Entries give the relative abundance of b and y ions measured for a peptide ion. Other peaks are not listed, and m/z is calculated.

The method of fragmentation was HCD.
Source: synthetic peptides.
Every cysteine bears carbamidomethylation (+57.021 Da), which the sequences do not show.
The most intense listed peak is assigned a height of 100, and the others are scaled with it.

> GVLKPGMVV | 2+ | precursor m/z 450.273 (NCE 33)
> mz:118.09 int:89.2 <y1>
> mz:157.10 int:34.3 <b2>
> mz:217.15 int:29.8 <y2>
> mz:270.18 int:11.3 <b3>
> mz:342.20 int:0.7 <b7^2+>
> mz:348.20 int:2.0 <y3>
> mz:398.28 int:4.1 <b4>
> mz:495.33 int:1.0 <b5>
> mz:502.27 int:87.9 <y5>
> mz:552.35 int:34.3 <b6>
> mz:630.36 int:32.2 <y6>
> mz:683.39 int:100.0 <b7>
> mz:743.45 int:32.3 <y7>
> mz:782.46 int:19.7 <b8>

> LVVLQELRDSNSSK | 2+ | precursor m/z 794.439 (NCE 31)
> mz:147.11 int:17.1 <y1>
> mz:213.16 int:100.0 <b2>
> mz:234.14 int:22.9 <y2>
> mz:312.23 int:59.7 <b3>
> mz:321.18 int:16.2 <y3>
> mz:425.31 int:9.0 <b4>
> mz:435.22 int:5.9 <y4>
> mz:453.74 int:0.7 <y8^2+>
> mz:518.26 int:0.8 <y9^2+>
> mz:522.25 int:24.0 <y5>
> mz:533.82 int:0.7 <b9^2+>
> mz:553.37 int:2.7 <b5>
> mz:577.33 int:0.9 <b10^2+>
> mz:582.29 int:10.6 <y10^2+>
> mz:634.35 int:1.4 <b11^2+>
> mz:637.28 int:7.8 <y6>
> mz:638.83 int:40.3 <y11^2+>
> mz:677.87 int:2.6 <b12^2+>
> mz:682.41 int:4.7 <b6>
> mz:688.36 int:78.2 <y12^2+>
> mz:737.90 int:17.0 <y13^2+>
> mz:793.38 int:12.9 <y7>
> mz:906.46 int:19.8 <y8>
> mz:951.60 int:6.6 <b8>
> mz:1035.51 int:24.7 <y9>
> mz:1066.63 int:16.0 <b9>
> mz:1153.66 int:4.3 <b10>
> mz:1163.57 int:38.3 <y10>
> mz:1267.70 int:9.9 <b11>
> mz:1276.65 int:38.6 <y11>
> mz:1354.73 int:10.2 <b12>
> mz:1375.72 int:27.1 <y12>
> mz:1441.76 int:9.1 <b13>
> mz:1474.79 int:0.7 <y13>

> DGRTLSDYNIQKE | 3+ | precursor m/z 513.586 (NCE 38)
> mz:148.06 int:10.2 <y1>
> mz:173.06 int:1.0 <b2>
> mz:215.61 int:0.8 <b4^2+>
> mz:259.15 int:1.9 <y4^2+>
> mz:272.15 int:1.5 <b5^2+>
> mz:276.16 int:48.2 <y2>
> mz:315.66 int:2.8 <b6^2+>
> mz:316.17 int:1.0 <y5^2+>
> mz:329.16 int:11.2 <b3>
> mz:373.18 int:3.7 <b7^2+>
> mz:404.21 int:16.5 <y3>
> mz:430.20 int:15.8 <b4>
> mz:454.71 int:0.7 <b8^2+>
> mz:517.30 int:11.5 <y4>
> mz:543.29 int:19.1 <b5>
> mz:568.27 int:0.7 <b10^2+>
> mz:630.32 int:23.3 <b6>
> mz:631.34 int:15.7 <y5>
> mz:745.35 int:100.0 <b7>
> mz:794.40 int:1.6 <y6>
> mz:908.41 int:11.7 <b8>
> mz:909.43 int:4.8 <y7>
> mz:996.46 int:0.6 <y8>
> mz:1022.45 int:15.4 <b9>
> mz:1135.54 int:0.6 <b10>
> mz:1263.60 int:0.5 <b11>

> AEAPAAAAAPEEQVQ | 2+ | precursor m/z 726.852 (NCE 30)
> mz:147.08 int:100.0 <y1>
> mz:201.09 int:28.2 <b2>
> mz:246.14 int:46.6 <y2>
> mz:272.12 int:21.8 <b3>
> mz:369.18 int:8.9 <b4>
> mz:374.20 int:5.7 <y3>
> mz:440.21 int:18.8 <b5>
> mz:503.25 int:4.4 <y4>
> mz:511.25 int:31.6 <b6>
> mz:582.29 int:37.6 <b7>
> mz:653.33 int:53.0 <b8>
> mz:724.36 int:56.3 <b9>
> mz:729.34 int:72.3 <y6>
> mz:800.38 int:28.2 <y7>
> mz:942.45 int:5.3 <y9>
> mz:950.46 int:5.8 <b11>
> mz:1079.50 int:4.5 <b12>
> mz:1181.58 int:3.7 <y12>
> mz:1207.56 int:9.7 <b13>
> mz:1306.63 int:6.4 <b14>

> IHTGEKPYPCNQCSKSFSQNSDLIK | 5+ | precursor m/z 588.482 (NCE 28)
> mz:147.11 int:38.5 <y1>
> mz:251.15 int:65.7 <b2>
> mz:260.20 int:18.9 <y2>
> mz:345.20 int:6.1 <y6^2+>
> mz:352.20 int:9.6 <b3>
> mz:373.28 int:26.1 <y3>
> mz:409.22 int:5.0 <b4>
> mz:409.22 int:5.0 <y7^2+>
> mz:433.20 int:8.9 <b11^3+>
> mz:463.74 int:29.0 <b8^2+>
> mz:475.89 int:12.8 <b12^3+>
> mz:488.31 int:34.9 <y4>
> mz:512.27 int:12.4 <b9^2+>
> mz:538.26 int:6.8 <b5>
> mz:575.34 int:69.6 <y5>
> mz:592.28 int:37.6 <b10^2+>
> mz:629.95 int:13.6 <b16^3+>
> mz:649.30 int:42.5 <b11^2+>
> mz:677.35 int:20.3 <y12^2+>
> mz:678.98 int:7.4 <b17^3+>
> mz:689.38 int:100.0 <y6>
> mz:707.99 int:43.5 <b18^3+>
> mz:713.33 int:19.0 <b12^2+>
> mz:757.37 int:35.1 <y13^2+>
> mz:758.35 int:16.6 <y19^3+>
> mz:836.86 int:9.5 <b14^2+>
> mz:856.04 int:7.6 <b22^3+>

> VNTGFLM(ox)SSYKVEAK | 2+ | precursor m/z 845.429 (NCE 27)
> mz:147.11 int:23.3 <y1>
> mz:214.12 int:36.4 <b2>
> mz:218.15 int:46.8 <y2>
> mz:315.17 int:6.5 <b3>
> mz:347.19 int:26.5 <y3>
> mz:446.26 int:20.5 <y4>
> mz:519.26 int:14.8 <b5>
> mz:574.36 int:10.8 <y5>
> mz:586.30 int:5.9 <y10^2+>
> mz:632.34 int:11.6 <b6>
> mz:659.84 int:19.6 <y11^2+>
> mz:688.35 int:38.1 <y12^2+>
> mz:737.42 int:4.0 <y6>
> mz:738.87 int:100.0 <y13^2+>
> mz:772.38 int:12.5 <b14^2+>
> mz:779.38 int:4.8 <b7>
> mz:795.90 int:37.7 <y14^2+>
> mz:824.45 int:11.5 <y7>
> mz:911.48 int:53.0 <y8>
> mz:1058.52 int:41.6 <y9>
> mz:1171.60 int:53.8 <y10>
> mz:1318.67 int:17.4 <y11>
> mz:1343.67 int:15.8 <b12>
> mz:1375.69 int:21.0 <y12>
> mz:1472.71 int:26.3 <b13>
> mz:1476.74 int:16.9 <y13>
> mz:1543.75 int:5.0 <b14>

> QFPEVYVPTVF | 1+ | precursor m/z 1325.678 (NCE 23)
> mz:463.26 int:13.7 <y4>
> mz:502.23 int:1.2 <b4>
> mz:562.32 int:5.0 <y5>
> mz:601.30 int:5.6 <b5>
> mz:725.39 int:2.7 <y6>
> mz:764.36 int:13.5 <b6>
> mz:824.46 int:0.9 <y7>
> mz:863.43 int:100.0 <b7>
> mz:960.48 int:2.1 <b8>
> mz:1050.55 int:8.1 <y9>
> mz:1061.53 int:3.3 <b9>
> mz:1160.60 int:21.0 <b10>
> mz:1197.62 int:0.7 <y10>

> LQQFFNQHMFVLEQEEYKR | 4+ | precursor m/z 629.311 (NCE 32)
> mz:152.11 int:0.9 <y2^2+>
> mz:175.12 int:30.3 <y1>
> mz:233.64 int:2.4 <y3^2+>
> mz:242.15 int:100.0 <b2>
> mz:303.21 int:9.2 <y2>
> mz:362.68 int:5.3 <y5^2+>
> mz:370.21 int:15.6 <b3>
> mz:426.71 int:14.4 <y6^2+>
> mz:466.28 int:27.5 <y3>
> mz:491.24 int:14.1 <y7^2+>
> mz:517.28 int:1.6 <b4>
> mz:536.93 int:4.0 <y12^3+>
> mz:547.78 int:28.8 <y8^2+>
> mz:595.32 int:45.1 <y4>
> mz:597.31 int:18.6 <y9^2+>
> mz:617.63 int:19.1 <y14^3+>
> mz:661.31 int:8.6 <b10^2+>
> mz:666.66 int:18.8 <y15^3+>
> mz:670.85 int:13.8 <y10^2+>
> mz:710.85 int:5.7 <b11^2+>
> mz:715.68 int:25.9 <y16^3+>
> mz:724.36 int:54.4 <y5>
> mz:736.37 int:18.6 <y11^2+>
> mz:758.37 int:11.8 <y17^3+>
> mz:804.90 int:27.0 <y12^2+>
> mz:852.42 int:59.6 <y6>
> mz:868.92 int:6.8 <y13^2+>
> mz:925.95 int:17.5 <y14^2+>
> mz:981.46 int:56.2 <y7>
> mz:999.48 int:30.8 <y15^2+>
> mz:1073.01 int:10.8 <y16^2+>
> mz:1094.55 int:40.7 <y8>
> mz:1193.62 int:13.7 <y9>
> mz:1340.68 int:11.7 <y10>
> mz:1471.72 int:2.2 <y11>

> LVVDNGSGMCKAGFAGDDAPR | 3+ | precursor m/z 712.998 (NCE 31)
> mz:175.12 int:11.4 <y1>
> mz:213.16 int:100.0 <b2>
> mz:272.17 int:22.9 <y2>
> mz:312.23 int:5.6 <b3>
> mz:343.21 int:60.7 <y3>
> mz:351.16 int:1.4 <y7^2+>
> mz:427.26 int:4.2 <b4>
> mz:458.24 int:34.4 <y4>
> mz:552.78 int:6.2 <y11^2+>
> mz:573.26 int:5.1 <y5>
> mz:630.28 int:36.8 <y6>
> mz:632.79 int:10.7 <y12^2+>
> mz:698.31 int:3.4 <y13^2+>
> mz:701.32 int:37.4 <y7>
> mz:726.82 int:17.8 <y14^2+>
> mz:770.34 int:13.6 <y15^2+>
> mz:798.85 int:25.7 <y16^2+>
> mz:840.38 int:1.1 <b17^2+>
> mz:848.39 int:13.2 <y8>
> mz:855.87 int:34.0 <y17^2+>
> mz:905.41 int:52.6 <y9>
> mz:913.38 int:47.4 <y18^2+>
> mz:933.41 int:1.2 <b19^2+>
> mz:962.92 int:71.5 <y19^2+>
> mz:976.45 int:40.6 <y10>
> mz:1012.45 int:5.5 <y20^2+>
> mz:1104.54 int:9.3 <y11>
> mz:1264.57 int:9.4 <y12>
> mz:1395.61 int:2.1 <y13>
> mz:1452.64 int:2.3 <y14>

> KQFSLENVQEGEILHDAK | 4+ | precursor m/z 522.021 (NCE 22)
> mz:147.11 int:17.6 <y1>
> mz:218.15 int:10.0 <y2>
> mz:246.13 int:1.4 <b4^2+>
> mz:257.16 int:1.6 <b2>
> mz:302.68 int:2.0 <b5^2+>
> mz:333.18 int:1.7 <y3>
> mz:348.71 int:1.2 <y6^2+>
> mz:367.20 int:13.5 <b6^2+>
> mz:380.53 int:8.2 <y10^3+>
> mz:404.23 int:5.9 <b3>
> mz:413.23 int:1.1 <y7^2+>
> mz:413.55 int:14.3 <y11^3+>
> mz:424.22 int:18.5 <b7^2+>
> mz:441.74 int:25.8 <y8^2+>
> mz:451.57 int:11.2 <y12^3+>
> mz:470.24 int:5.3 <y4>
> mz:473.75 int:24.1 <b8^2+>
> mz:491.26 int:19.3 <b4>
> mz:494.58 int:5.3 <y13^3+>
> mz:506.26 int:60.8 <y9^2+>
> mz:532.27 int:1.2 <y14^3+>
> mz:537.78 int:3.7 <b9^2+>
> mz:561.28 int:32.7 <y15^3+>
> mz:570.29 int:100.0 <y10^2+>
> mz:583.32 int:4.0 <y5>
> mz:602.30 int:8.2 <b10^2+>
> mz:604.35 int:32.4 <b5>
> mz:610.31 int:2.3 <y16^3+>
> mz:619.82 int:27.4 <y11^2+>
> mz:676.84 int:45.4 <y12^2+>
> mz:696.40 int:3.3 <y6>
> mz:733.39 int:23.1 <b6>
> mz:741.37 int:9.1 <y13^2+>
> mz:797.91 int:1.2 <y14^2+>
> mz:847.43 int:32.9 <b7>
> mz:882.47 int:3.0 <y8>
> mz:946.50 int:6.0 <b8>
> mz:1011.51 int:1.9 <y9>

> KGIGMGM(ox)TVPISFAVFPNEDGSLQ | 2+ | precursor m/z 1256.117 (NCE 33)
> mz:147.08 int:16.5 <y1>
> mz:186.12 int:0.6 <b2>
> mz:260.16 int:14.8 <y2>
> mz:299.21 int:3.5 <b3>
> mz:347.19 int:1.4 <y3>
> mz:356.23 int:1.2 <b4>
> mz:404.21 int:3.3 <y4>
> mz:487.27 int:6.5 <b5>
> mz:519.24 int:5.5 <y5>
> mz:544.29 int:2.2 <b6>
> mz:594.81 int:1.5 <b12^2+>
> mz:648.28 int:5.8 <y6>
> mz:691.33 int:5.2 <b7>
> mz:703.86 int:8.5 <b14^2+>
> mz:753.40 int:1.5 <b15^2+>
> mz:792.37 int:5.4 <b8>
> mz:859.38 int:100.0 <y8>
> mz:875.46 int:1.2 <b17^2+>
> mz:891.44 int:54.3 <b9>
> mz:1006.45 int:35.5 <y9>
> mz:1101.58 int:8.8 <b11>
> mz:1105.52 int:1.6 <y10>
> mz:1176.55 int:1.1 <y11>
> mz:1188.61 int:2.5 <b12>
> mz:1335.68 int:3.0 <b13>
> mz:1406.72 int:3.7 <b14>
> mz:1505.79 int:4.0 <b15>
> mz:1652.85 int:0.9 <b16>